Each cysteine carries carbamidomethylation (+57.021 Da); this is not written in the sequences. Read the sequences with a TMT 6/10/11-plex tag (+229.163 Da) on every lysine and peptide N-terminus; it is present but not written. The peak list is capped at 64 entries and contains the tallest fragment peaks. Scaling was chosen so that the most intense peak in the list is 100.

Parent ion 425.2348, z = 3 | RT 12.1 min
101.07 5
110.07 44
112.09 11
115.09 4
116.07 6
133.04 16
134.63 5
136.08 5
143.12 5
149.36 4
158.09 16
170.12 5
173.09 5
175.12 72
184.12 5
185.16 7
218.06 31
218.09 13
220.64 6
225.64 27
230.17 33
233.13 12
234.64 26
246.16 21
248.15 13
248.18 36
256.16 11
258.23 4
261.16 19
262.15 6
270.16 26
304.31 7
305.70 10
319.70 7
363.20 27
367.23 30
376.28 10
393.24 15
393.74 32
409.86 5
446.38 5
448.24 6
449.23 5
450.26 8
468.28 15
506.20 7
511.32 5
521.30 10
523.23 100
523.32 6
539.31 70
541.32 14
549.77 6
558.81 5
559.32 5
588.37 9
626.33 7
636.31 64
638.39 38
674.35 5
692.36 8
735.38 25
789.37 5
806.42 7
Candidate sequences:
- HTAVICTSR: 0.99
Mods: only the fixed ones | Molecular formula: C50[13C]4H93N16[15N]O16S | Calculated mass: 1272.6811 Da | Error: +1.1 ppm | Matched intensity: 67% | Bonds covered: 8 of 8 | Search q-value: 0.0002 | Protein match: Trafficking protein particle complex subunit 8 (Trappc8, F1M9W9) | Taxon: Rattus norvegicus | Neutral mass: 1272.683 Da
Fragment ions:
110.07 imm. H
112.09 imm. R-NH3
133.04 imm. C(cam)
158.09 y1-NH3
173.09 internal-TA
175.12 y1
184.12 b1^2
225.64 b2-H2O^2
230.17 whole tag
234.64 b2^2
261.16 b3-H2O^2
262.15 y2
270.16 b3^2
319.70 b4^2
363.20 y3
367.23 b1
450.26 b2-H2O
468.28 b2
506.20 y4-NH3
511.32 a3
521.30 b3-H2O
523.23 y4
539.31 b3
636.31 y5
638.39 b4
735.38 y6
806.42 y7

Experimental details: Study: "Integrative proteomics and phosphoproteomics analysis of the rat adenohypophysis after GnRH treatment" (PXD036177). The analysed material came from Rattus norvegicus. Sample conditions: material: adenohypophysis; multiplexed conditions: negative control and GnRH (gonadorelin) treated. The protease used was trypsin. Fragmentation by HCD; spectra measured on Q Exactive HF.